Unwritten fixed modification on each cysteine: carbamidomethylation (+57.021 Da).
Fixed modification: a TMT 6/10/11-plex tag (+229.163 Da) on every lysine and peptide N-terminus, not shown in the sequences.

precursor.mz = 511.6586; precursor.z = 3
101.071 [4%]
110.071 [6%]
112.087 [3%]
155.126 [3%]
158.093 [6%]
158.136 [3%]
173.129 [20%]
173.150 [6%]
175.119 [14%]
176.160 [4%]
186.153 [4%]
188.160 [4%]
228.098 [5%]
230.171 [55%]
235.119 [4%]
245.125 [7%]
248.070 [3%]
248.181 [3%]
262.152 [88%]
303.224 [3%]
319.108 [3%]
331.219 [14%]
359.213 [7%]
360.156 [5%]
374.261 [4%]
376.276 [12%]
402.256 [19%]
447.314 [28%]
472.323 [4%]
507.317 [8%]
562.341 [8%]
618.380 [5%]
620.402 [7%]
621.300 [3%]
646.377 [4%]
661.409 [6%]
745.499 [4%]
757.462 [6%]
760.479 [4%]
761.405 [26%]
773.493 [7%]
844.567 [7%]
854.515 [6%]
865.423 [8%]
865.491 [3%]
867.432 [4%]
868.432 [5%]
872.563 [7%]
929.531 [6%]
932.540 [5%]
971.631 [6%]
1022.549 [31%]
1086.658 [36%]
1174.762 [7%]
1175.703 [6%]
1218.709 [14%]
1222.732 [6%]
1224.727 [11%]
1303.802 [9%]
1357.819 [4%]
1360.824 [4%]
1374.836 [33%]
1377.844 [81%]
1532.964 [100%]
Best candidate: EGKVVDAK
Estimated confidence: secure
Chemical formula: C60[13C]12H124N13[15N]3O19
Calculated mass: 1531.9542 Da
Error: -0.2 ppm
Backbone bonds with an ion: 6 of 7
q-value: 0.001
From protein: Histone-binding protein RBBP4 (RBBP4, Q09028)
Organism: Homo sapiens
Measured neutral mass: 1531.954 Da
Peaks accounted for: 1532.96 [precursor], 230.17 [whole tag], 1086.66 [b6], 447.31 [y2], 331.22 [a1], 376.28 [y1], 562.34 [y3], 844.57 [a4], 1174.76 [y7], 359.21 [b1], 773.49 [b3], 872.56 [b4], 661.41 [y4], 971.63 [b5], 745.50 [a3], 760.48 [y5]

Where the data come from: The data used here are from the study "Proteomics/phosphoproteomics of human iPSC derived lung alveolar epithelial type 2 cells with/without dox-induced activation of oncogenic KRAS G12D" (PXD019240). The origin of the sample is Homo sapiens. Proteolysis: trypsin. Instrument for these spectra: Q Exactive HF-X. Note that fragments of known charge are reported as if singly charged.